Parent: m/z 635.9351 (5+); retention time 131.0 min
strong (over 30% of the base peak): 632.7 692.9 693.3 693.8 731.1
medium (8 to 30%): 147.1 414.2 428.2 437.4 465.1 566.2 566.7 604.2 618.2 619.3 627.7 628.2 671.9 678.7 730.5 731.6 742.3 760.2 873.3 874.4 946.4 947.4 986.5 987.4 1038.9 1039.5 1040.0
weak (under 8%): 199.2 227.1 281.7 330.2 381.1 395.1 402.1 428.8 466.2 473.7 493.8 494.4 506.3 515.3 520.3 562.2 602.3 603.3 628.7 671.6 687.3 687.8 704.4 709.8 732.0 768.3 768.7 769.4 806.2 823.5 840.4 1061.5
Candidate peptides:
1. AAHANPPTLLLPVVHM(+15.99)LEGHDPDDLAFLR (99%)
Modifications: oxidation on M16; Molecular formula: C143H223N39O41S; Precursor error: +3.4 ppm; Intensity explained: 38%; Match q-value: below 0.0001; Order not fixed by the main ion series: A1-N5, P12-V13, V14-H20, P22-D24, A26-R29
What each peak is:
692.9,y12^2 or y18^3
731.1,y19^3
619.3,y5
873.3,b9
1039.5,y18^2
946.4,y8
465.1,b5
437.4,b9^2
947.4,y8 iso1
986.5,b10
874.4,b9 iso1
627.7,y16^3
742.3,b8-H2O
760.2,b8
987.4,b10 iso1
602.3,y5-NH3
473.7,y8^2
562.2,b6
466.2,b5 iso1
493.8,b10^2
330.2,b7^2
281.7,b6^2
506.3,y4
1061.5,y9

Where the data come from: This one is from Mus musculus. Enzymatic digestion was performed using trypsin. Which instrument and fragmentation? Orbitrap Fusion Lumos and HCD. Fragment tolerance: 0.5 m/z.